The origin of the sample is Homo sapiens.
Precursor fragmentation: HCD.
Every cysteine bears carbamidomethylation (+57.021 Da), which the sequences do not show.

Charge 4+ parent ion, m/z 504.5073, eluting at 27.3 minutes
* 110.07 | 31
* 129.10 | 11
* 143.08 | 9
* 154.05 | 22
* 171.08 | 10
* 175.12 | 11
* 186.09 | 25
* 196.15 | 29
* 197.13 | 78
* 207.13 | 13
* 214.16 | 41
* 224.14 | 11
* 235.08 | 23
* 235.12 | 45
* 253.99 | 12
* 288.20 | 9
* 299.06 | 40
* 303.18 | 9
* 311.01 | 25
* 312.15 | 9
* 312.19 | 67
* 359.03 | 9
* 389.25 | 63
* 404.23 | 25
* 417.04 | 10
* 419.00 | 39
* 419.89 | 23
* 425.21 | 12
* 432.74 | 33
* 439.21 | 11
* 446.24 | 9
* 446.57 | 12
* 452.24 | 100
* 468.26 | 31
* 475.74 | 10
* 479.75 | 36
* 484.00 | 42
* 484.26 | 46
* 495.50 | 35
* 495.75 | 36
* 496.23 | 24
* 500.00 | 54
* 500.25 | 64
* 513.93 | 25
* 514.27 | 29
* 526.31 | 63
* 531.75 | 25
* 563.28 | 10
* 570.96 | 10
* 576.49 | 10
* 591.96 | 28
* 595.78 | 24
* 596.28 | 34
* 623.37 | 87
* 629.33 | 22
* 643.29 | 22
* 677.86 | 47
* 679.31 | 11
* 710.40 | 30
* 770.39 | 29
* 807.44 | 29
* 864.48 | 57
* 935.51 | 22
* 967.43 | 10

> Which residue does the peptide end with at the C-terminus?
It is arginine (R).

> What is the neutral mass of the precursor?
From (m/z − 1.00728) × 4 we get 2014.000 Da.

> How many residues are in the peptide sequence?
19 residues.

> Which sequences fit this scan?
QLSM[Oxidation]GQPHNAAGPSPHTLR
Estimated probability: 0.99
Competing matches: none

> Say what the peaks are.
| m/z | ion |
|---|---|
| 175.12 | y1 |
| 288.20 | y2 |
| 389.25 | y3 |
| 526.31 | y4 |
| 623.37 | y5 |
| 312.19 | y5++ |
| 710.40 | y6 |
| 404.23 | y7++ |
| 864.48 | y8 |
| 432.74 | y8++ |
| 935.51 | y9 |
| 468.26 | y9++ |
| 629.33 | y12++ |
| 419.89 | y12+++ |
| 677.86 | y13++ |
| 452.24 | y13+++ |
| 770.39 | y15++ |
| 513.93 | y15+++ |
| 591.96 | y17+++ |
| 303.18 | y5-H2O++ |
| 224.14 | b2-H2O |
| 312.15 | b3-NH3 |
| 643.29 | b6-H2O |
| 439.21 | b8-H2O++ |
| 496.23 | b9-H2O++ |
| 531.75 | b10-H2O++ |
| 595.78 | b12-H2O++ |
| 596.28 | b12-NH3++ |
| 214.16 | a2 |
| 500.00 | parent-H2O++++ |
| 500.25 | parent-NH3++++ |
| 143.08 | internal-AA |
| 186.09 | internal-GQ |
| 207.13 | internal-PH-CO |
| 235.08 | internal-SM[Oxidation] |
| 235.12 | internal-PH |
| 110.07 | imm H |
| 514.27 | y15+++ 13C |

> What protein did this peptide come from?
Rho GTPase-activating protein 17 (ARHGAP17, Q68EM7), residues 612 to 630.

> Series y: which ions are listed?
y1, y2, y3, y4, y5, y6, y7, y8, y9, y12, y13, y15 and y17.

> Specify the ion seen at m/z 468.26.
m/z 468.26 is y9++: the last 9 residues (AGPSPHTLR), charge 2+.

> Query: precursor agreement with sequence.
With a calculated m/z of 504.5023, the error comes to +9.8 ppm.